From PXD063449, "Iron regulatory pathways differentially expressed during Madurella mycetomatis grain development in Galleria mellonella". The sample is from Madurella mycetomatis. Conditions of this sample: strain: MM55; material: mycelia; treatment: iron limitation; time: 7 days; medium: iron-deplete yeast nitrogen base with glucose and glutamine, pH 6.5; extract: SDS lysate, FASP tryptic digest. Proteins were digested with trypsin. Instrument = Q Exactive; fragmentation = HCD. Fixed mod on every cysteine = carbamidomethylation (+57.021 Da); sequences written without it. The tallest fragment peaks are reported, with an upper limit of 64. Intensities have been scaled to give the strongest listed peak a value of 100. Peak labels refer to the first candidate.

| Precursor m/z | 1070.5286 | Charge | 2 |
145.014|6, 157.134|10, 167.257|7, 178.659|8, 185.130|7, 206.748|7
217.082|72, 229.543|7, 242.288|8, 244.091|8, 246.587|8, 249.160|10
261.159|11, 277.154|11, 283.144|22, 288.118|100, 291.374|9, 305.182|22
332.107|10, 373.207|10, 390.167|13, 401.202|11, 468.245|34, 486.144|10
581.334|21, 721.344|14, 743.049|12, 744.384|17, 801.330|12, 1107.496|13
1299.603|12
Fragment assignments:
ion	m/z
int. AI-CO	157.134
int. AI	185.130
b2	217.082
int. QD	244.091
int. YI-CO	249.160
int. IF	261.159
int. YI	277.154
b3	288.118
y3	305.182
int. DSE	332.107
a4	373.207
b4	401.202
y4	468.245
y5	581.334
y11-NH3	1299.603
Best candidate: TDAIFYIQDSELYLYGTK
Estimated probability: 90%
Modified residues: none | Theoretical neutral mass: 2139.0412 Da | Precursor error: +0.7 ppm | Intensity explained: 67% | From protein: Cell wall protein phiA (MMYC01_205089, A0A175W384) | Protein's organism: Madurella mycetomatis | Observed mass: 2139.043 Da